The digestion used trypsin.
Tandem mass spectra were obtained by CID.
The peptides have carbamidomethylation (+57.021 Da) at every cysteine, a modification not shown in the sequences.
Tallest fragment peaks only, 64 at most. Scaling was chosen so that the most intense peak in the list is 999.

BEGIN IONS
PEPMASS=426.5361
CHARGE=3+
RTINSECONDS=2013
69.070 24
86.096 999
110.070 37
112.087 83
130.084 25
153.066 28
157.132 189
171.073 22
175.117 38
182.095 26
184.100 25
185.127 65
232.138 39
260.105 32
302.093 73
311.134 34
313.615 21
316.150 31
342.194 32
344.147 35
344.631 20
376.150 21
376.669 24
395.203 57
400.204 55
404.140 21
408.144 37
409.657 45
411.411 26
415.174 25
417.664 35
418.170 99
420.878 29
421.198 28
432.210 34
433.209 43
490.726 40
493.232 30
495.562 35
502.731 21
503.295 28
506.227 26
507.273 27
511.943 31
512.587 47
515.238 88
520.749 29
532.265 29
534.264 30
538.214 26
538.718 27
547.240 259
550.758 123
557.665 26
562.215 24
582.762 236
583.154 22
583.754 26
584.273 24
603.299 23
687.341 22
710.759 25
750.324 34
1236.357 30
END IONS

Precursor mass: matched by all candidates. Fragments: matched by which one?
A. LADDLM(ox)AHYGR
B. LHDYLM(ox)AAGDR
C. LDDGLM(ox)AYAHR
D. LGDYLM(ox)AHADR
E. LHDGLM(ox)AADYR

A
Matched b and y ions stand at 11 for A, 2 for B, 3 for C, 2 for D and 2 for E.

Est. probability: 99%
Peak labels: 86.096 (immonium L/I) | 110.070 (immonium H) | 112.087 (immonium R-NH3) | 157.132 (a2+) | 175.117 (y1+) | 185.127 (b2+) | 232.138 (y2+) | 376.150 (internal DLM(ox)) | 395.203 (y3+) | 415.174 (b4+) | 432.210 (y7++) | 515.238 (y4-NH3+) | 532.265 (y4+) | 538.718 (y9-NH3++) | 547.240 (y9++) | 550.758 (y10-CH4SO++) | 582.762 (y10++) | 603.299 (y5+) | 750.324 (y6+)